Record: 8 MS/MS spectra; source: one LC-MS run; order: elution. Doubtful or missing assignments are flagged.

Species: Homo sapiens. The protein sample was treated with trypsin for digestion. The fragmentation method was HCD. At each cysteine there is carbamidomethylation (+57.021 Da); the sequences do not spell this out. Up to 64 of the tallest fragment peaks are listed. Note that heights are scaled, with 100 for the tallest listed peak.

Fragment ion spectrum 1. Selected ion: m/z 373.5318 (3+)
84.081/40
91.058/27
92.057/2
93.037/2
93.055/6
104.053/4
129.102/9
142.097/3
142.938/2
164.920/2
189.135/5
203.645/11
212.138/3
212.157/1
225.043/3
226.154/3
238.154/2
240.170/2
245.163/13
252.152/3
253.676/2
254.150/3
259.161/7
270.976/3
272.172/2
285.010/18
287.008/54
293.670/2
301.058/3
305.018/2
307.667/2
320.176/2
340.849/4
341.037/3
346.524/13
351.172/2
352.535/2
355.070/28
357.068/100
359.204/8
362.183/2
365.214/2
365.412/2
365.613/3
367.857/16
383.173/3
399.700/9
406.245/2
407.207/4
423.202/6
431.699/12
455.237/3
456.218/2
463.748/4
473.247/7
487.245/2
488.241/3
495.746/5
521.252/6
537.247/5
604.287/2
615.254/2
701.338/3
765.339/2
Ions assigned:
84.081  immonium K-NH3
104.053  immonium M
129.102  b2++
189.135  y1
226.154  b4++
240.170  b2-NH3
320.176  y2
351.172  y6-CH4SO++
367.857  precursor-NH3+++
383.173  y6++
399.700  y7-CH4SO++
407.207  y3
431.699  y7++
463.748  y8-CH4SO++
495.746  y8++
521.252  y4
604.287  y5-CH4SO
701.338  y6-CH4SO
765.339  y6
Ranked matches:
  KKPPM[Oxidation]NSMR[Methyl]	medium
  KKPPMNSM[Oxidation]R[Methyl]	very low
The fragments leave the site open.

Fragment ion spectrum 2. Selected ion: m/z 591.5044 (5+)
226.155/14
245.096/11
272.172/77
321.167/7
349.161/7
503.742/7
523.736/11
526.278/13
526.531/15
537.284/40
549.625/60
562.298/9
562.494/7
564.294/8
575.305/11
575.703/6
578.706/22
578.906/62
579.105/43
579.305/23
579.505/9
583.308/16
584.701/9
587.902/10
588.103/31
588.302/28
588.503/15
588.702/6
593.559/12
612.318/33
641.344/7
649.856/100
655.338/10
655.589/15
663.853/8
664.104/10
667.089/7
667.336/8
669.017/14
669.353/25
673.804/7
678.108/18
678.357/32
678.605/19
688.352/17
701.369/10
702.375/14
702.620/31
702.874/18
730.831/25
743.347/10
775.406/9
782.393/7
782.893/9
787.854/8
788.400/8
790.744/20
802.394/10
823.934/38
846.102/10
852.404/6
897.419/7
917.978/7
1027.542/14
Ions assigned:
226.155  int PK
245.096  b2
272.172  y2
349.161  int PGGH
503.742  b12++
537.284  y10++
549.625  y16+++
578.706  precursor-CH4SO^5
578.906  precursor-CH4SO^5 13C
579.105  precursor-CH4SO^5 13C2
579.305  precursor-CH4SO^5 13C3
583.308  y17+++
587.902  precursor-H2O^5
588.103  precursor-NH3^5
588.302  precursor-NH3^5 13C
588.503  precursor-NH3^5 13C2
588.702  precursor-NH3^5 13C3
612.318  y18+++
641.344  y12-NH3++
649.856  y12++
669.017  y20+++
669.353  y20+++ 13C
701.369  y21+++
775.406  y15++
788.400  b10-CH4SO
790.744  y25+++
823.934  y16++
852.404  b10
917.978  y18++
Ranked matches:
  M[Oxidation]PGGPKPGGGPGLSTPGGHPKPPHR[Methyl]GGGEPR	fairly high
Molecular formula: C127H201N43O37S
Precursor error: -1.1 ppm
Stretches of unproven order: M1-P2, G3-K6, P7-G10, G17-H19, P20-K21, P22-E29, P30-R31

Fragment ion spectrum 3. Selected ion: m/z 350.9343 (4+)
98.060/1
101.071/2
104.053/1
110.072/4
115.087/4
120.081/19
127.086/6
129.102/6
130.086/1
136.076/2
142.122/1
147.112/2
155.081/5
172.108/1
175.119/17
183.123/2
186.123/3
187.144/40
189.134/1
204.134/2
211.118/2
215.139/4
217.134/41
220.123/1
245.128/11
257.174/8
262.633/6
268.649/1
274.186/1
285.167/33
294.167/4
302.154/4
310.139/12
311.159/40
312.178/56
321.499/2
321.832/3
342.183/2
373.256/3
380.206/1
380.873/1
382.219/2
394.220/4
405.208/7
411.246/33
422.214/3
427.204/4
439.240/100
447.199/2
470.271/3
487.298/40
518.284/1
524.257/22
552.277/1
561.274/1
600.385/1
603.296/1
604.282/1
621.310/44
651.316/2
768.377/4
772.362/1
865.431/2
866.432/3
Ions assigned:
110.072  immonium H
120.081  immonium F
127.086  int GP-CO
155.081  int GP
175.119  y1
211.118  b2-NH3
217.134  int PF-CO
220.123  b5++
245.128  int PF
257.174  a3
262.633  y4++
268.649  b6++
285.167  b3
294.167  y2-H2O
302.154  y5-H2O++
310.139  int PPD
311.159  y5++
312.178  y2
321.499  y8+++
342.183  int PPF
382.219  b4
411.246  a5
422.214  b5-NH3
427.204  y3
439.240  b5
447.199  int PPDH
518.284  b6-H2O
524.257  y4
603.296  y5-H2O
604.282  y5-NH3
621.310  y5
651.316  int PPFPPD
768.377  y6
865.431  y7
866.432  y7 13C
Ranked matches:
  R[Methyl]GGPGPPFPPDHR	high
Molecular formula: C63H93N21O16
Precursor error: -2.0 ppm
Stretches of unproven order: R1-G3

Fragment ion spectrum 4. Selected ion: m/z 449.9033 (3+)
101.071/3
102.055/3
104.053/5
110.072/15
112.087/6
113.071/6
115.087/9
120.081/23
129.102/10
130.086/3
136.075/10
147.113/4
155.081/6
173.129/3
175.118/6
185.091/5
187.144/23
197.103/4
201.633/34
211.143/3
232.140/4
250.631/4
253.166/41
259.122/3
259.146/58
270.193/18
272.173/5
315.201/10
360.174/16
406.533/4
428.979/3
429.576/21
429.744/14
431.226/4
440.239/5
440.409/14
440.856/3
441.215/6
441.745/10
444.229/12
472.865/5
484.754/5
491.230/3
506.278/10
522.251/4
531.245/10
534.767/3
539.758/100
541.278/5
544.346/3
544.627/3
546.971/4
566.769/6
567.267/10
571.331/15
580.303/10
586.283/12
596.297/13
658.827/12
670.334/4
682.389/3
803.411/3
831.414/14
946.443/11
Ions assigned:
102.055  immonium E
104.053  immonium M
112.087  immonium R-NH3
120.081  immonium F
155.081  int PG
175.118  y1
201.633  y3++
232.140  y2
250.631  y4-NH3++
253.166  b2-NH3
259.146  y4++
270.193  b2
360.174  y9+++
444.229  precursor-NH3+++
491.230  y8++
531.245  y9-NH3++
539.758  y9++
571.331  b5
831.414  b7
946.443  b8
Ranked matches:
  LRPGFMEDR[Methyl]GR	high
Molecular formula: C57H94N20O16S
Precursor error: +0.2 ppm
Stretches of unproven order: L1-R2, G4-F5, M6-E7

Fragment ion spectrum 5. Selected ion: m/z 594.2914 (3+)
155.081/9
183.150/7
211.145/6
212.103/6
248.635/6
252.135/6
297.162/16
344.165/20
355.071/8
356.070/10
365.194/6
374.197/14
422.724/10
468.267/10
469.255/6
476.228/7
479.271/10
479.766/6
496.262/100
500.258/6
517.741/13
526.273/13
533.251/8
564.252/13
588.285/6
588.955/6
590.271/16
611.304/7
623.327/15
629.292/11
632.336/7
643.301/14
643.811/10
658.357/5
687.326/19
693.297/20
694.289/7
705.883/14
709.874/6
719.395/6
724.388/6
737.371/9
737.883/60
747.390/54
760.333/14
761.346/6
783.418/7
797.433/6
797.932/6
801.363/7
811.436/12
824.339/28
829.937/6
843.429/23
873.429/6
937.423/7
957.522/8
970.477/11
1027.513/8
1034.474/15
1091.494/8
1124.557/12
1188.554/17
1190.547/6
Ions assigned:
155.081  int GP
183.150  int PL-CO
211.145  int PL
212.103  int GGP
248.635  b6++
252.135  int GPP
297.162  b7++
365.194  b4-NH3
374.197  b9++
422.724  b10++
468.267  a6
479.271  b11++
496.262  b6
500.258  y5-CH4SO
517.741  y9++
564.252  y5
588.285  precursor-H2O+++
611.304  y12-CH4SO++
643.301  y12++
693.297  y6
719.395  a9
747.390  b9
824.339  y7
873.429  y8-CH4SO
937.423  y8
957.522  b11
970.477  y9-CH4SO
1034.474  y9
1091.494  y10
1124.557  y11-CH4SO
1188.554  y11
Ranked matches:
  R[Methyl]GGPGGPPGPLMEQM[Oxidation]GGR	fairly high
Molecular formula: C73H121N25O23S2
Precursor error: +0.8 ppm
Stretches of unproven order: R1-G6, Q14-R18

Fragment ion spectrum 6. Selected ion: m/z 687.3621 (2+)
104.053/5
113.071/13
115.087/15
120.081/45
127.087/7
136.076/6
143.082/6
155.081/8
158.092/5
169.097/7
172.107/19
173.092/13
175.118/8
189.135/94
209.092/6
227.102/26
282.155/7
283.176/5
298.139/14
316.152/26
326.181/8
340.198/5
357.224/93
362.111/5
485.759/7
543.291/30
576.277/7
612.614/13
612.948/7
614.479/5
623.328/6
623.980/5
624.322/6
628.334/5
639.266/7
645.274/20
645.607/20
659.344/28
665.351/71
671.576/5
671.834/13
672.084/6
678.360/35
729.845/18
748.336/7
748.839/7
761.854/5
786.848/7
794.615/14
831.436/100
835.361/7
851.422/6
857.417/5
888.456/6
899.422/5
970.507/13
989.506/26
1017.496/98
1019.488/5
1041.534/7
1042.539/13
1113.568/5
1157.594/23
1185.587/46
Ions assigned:
115.087  int AA-CO
120.081  immonium F
143.082  int AA
155.081  int TA-H2O
169.097  int PA
172.107  y1-NH3
173.092  int TA
189.135  y1
227.102  b2-H2O
298.139  b3-H2O
316.152  b3
340.198  y3-NH3
357.224  y3
485.759  y8-NH3++
543.291  b5
678.360  precursor-H2O++
831.436  y7
888.456  b8
970.507  y8-NH3
989.506  a9
1017.496  b9
1157.594  a11
1185.587  b11
Ranked matches:
  [Acetyl]-TTAARPTFEPAR[Methyl]	fairly high
Molecular formula: C60H96N18O19
Precursor error: -0.2 ppm
Stretches of unproven order: T1-A3, A4-R5, P6-F8, P10-A11

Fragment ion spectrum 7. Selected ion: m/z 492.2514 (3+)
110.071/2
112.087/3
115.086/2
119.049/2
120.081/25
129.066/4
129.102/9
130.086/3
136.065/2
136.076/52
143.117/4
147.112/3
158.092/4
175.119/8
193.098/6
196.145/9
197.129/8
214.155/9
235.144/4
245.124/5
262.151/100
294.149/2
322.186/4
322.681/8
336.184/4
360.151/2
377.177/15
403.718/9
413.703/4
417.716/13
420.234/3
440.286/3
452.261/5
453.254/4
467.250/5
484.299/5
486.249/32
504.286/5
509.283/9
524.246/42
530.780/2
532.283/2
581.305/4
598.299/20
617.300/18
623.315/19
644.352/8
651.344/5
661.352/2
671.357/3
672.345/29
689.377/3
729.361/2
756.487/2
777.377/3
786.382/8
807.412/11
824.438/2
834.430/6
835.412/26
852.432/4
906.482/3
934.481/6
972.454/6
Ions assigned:
112.087  immonium R-NH3
120.081  immonium F
136.076  immonium Y
158.092  y1-NH3
175.119  y1
214.155  a2
235.144  b4++
245.124  y2-NH3
262.151  y2
336.184  b6-H2O++
360.151  y3-NH3
377.177  y3
417.716  b7-H2O++
452.261  b4-NH3
467.250  b8-H2O++
486.249  precursor-H2O+++
509.283  b5-NH3
524.246  y4
598.299  b10-H2O++
617.300  y10++
623.315  y5
671.357  b6-H2O
672.345  b6-NH3
689.377  b6
786.382  y6
824.438  a7
834.430  b7-H2O
835.412  b7-NH3
852.432  b7
934.481  b8-NH3
Ranked matches:
  QIGR[Methyl]GYYVFDSR	high
Molecular formula: C67H99N19O19
Precursor error: -2.8 ppm
Stretches of unproven order: Q1-I2, G3-R4, G5-Y6

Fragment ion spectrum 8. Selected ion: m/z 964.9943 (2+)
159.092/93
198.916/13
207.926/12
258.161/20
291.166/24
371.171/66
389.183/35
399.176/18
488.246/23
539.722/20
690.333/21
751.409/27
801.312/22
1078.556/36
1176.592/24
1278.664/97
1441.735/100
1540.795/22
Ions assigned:
159.092  immonium W
291.166  y3
371.171  b3-H2O
389.183  b3
488.246  b4
751.409  y7
1078.556  y10
1278.664  y12
1441.735  y13
1540.795  y14
Ranked matches:
  TTWVYSINNVLM[Oxidation]SLSGK	fairly high
Molecular formula: C86H137N21O27S
Precursor error: +1.4 ppm
Stretches of unproven order: T1-W3, S6-I7, N8-V10, L11-L14, S15-K17